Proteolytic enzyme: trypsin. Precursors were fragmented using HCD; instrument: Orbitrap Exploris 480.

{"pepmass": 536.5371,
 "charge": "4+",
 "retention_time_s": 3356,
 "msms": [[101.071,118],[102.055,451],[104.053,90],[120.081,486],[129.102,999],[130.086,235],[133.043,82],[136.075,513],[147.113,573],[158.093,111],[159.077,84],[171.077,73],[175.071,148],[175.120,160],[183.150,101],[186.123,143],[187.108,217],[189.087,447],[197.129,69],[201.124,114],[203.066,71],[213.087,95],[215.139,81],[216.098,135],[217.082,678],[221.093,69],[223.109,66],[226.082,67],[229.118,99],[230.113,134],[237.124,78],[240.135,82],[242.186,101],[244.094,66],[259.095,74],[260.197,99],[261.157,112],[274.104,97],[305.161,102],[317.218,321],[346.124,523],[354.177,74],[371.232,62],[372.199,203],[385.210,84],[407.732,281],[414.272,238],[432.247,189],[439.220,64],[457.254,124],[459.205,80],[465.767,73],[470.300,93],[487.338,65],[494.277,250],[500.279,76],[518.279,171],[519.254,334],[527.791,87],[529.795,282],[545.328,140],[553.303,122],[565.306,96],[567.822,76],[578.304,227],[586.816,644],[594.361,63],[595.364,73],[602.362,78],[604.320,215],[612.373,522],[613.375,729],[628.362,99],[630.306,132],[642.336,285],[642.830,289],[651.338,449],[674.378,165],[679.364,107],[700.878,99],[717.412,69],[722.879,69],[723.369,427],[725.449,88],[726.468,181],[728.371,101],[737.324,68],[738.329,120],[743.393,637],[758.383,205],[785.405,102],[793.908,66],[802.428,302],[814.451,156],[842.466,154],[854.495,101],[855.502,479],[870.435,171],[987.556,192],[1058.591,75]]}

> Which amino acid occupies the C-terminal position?
Lysine (K).

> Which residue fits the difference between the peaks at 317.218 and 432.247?
The gap amounts to 115.029; the matching residue is aspartate (D) at residue mass 115.027.

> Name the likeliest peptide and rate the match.
LKEVSADVENAGKQEIDGLK
Certainty: 0.99
Next best: none close

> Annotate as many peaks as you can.
147.113 y1, 260.197 y2, 317.218 y3, 432.247 y4, 545.328 y5, 674.378 y6, 802.428 y7, 465.767 y8(2+), 987.556 y9, 494.277 y9(2+), 1058.591 y10, 529.795 y10(2+), 586.816 y11(2+), 651.338 y12(2+), 700.878 y13(2+), 758.383 y14(2+), 793.908 y15(2+), 242.186 b2, 371.232 b3, 470.300 b4, 628.362 b6, 743.393 b7, 372.199 b7(2+), 842.466 b8, 129.102 y1-18, 130.086 y1-17, 785.405 y7-17, 457.254 y8-17(2+), 578.304 y11-17(2+), 642.336 y12-18(2+), 642.830 y12-17(2+), 274.104 int SAD, 101.071 Imm-Q, 102.055 Imm-E
Further peaks fit a co-eluting peptide: SEELPTPGLK (2+), giving 217.082 b2, 346.124 b3, 414.272 y4, 459.205 b4, 612.373 y6, 854.495 y8